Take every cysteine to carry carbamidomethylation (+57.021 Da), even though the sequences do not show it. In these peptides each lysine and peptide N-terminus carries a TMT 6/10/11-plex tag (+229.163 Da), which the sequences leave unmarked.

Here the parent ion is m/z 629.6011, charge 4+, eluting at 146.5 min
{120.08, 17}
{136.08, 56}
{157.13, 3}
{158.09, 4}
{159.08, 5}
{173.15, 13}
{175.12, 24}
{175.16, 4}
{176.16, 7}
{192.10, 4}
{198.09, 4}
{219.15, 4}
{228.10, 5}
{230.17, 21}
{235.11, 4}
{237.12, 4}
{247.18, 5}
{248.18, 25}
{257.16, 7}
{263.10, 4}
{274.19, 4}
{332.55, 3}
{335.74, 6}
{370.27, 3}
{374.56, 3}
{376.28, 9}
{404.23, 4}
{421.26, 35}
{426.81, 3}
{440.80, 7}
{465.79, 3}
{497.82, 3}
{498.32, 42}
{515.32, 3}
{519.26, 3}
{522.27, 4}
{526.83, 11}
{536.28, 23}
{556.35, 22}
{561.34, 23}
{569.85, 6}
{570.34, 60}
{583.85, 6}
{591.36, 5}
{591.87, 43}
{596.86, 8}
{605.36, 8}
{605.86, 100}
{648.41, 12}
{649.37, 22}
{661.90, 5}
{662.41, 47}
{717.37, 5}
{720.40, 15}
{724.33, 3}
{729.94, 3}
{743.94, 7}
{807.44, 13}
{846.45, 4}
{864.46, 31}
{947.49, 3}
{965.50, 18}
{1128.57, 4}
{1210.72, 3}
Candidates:
- M[Oxidation]KPLDGSALYTGSALDFVR	90%
PTMs: oxidation on M1 | Theoretical neutral mass: 2514.3558 Da | Protein match: Collagen alpha-3(VI) chain (COL6A3, P12111) | Protein positions: 515-533 | Observed mass: 2514.375 Da | Order taken from the database: M1-L9
Ions assigned: imm. F (120.08); imm. Y (136.08); y1-NH3 (158.09); y1 (175.12); cleaved tag (230.17); y2-NH3 (257.16); y2 (274.19); y3 (421.26); y4-NH3 (519.26); y4 (536.28); y5 (649.37); y6 (720.40); y7 (807.44); y8-H2O (846.45); y8 (864.46); y9-H2O (947.49); y9 (965.50); y10 (1128.57); b8-CH4SO (1210.72)

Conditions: Source species: Homo sapiens. Recorded for this sample: material: lung tissue; clinical group: never-smoker lung adenocarcinoma without EGFR or ALK alteration; extract: tryptic peptides, high-pH reversed-phase fraction, global proteome; fraction: 19. Enzyme used for proteolysis: trypsin. Tandem mass spectra were obtained on Q Exactive by means of HCD fragmentation.